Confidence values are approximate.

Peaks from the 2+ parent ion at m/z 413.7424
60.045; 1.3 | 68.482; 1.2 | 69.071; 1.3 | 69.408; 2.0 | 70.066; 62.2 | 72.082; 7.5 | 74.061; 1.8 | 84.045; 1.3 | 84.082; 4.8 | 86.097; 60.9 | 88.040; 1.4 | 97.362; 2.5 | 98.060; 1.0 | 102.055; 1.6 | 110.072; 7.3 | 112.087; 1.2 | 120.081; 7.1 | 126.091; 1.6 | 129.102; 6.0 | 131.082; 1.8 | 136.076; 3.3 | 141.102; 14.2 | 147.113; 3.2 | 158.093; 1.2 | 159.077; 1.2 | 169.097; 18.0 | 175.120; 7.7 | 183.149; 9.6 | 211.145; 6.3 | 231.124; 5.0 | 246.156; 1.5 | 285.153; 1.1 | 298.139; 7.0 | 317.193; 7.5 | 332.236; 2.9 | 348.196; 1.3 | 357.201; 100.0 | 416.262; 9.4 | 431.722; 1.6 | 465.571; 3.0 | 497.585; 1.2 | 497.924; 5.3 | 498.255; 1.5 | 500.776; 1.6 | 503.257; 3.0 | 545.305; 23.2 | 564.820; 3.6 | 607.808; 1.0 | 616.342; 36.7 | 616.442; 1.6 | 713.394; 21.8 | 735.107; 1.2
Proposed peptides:
1. IPAEVAAR - high, 99%
Modifications: none
Precursor error: -0.7 ppm
Protein: 4-hydroxybenzoyl-CoA thioesterase (Pden_0682, A1AZV0)
Stretches of unproven order: none
Explained peaks: 70.07 immonium P | 72.08 immonium V | 84.05 immonium E-H2O | 86.10 immonium L/I | 102.06 immonium E | 112.09 immonium R-NH3 | 141.10 internal PA-CO | 158.09 y1-NH3 | 169.10 internal PA | 175.12 y1 | 183.15 a2 | 211.15 b2 | 246.16 y2 | 298.14 internal PAE | 317.19 y3 | 348.20 y7-H2O 2+ | 357.20 y7 2+ | 416.26 y4 | 545.31 y5 | 616.34 y6 | 713.39 y7

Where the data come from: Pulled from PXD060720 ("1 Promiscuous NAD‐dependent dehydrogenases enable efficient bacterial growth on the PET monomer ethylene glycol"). Species: Paracoccus denitrificans SD1. The sample: material: cells. The sample was digested using trypsin. Peptides were fragmented with HCD and the spectra were recorded on Orbitrap Exploris 480.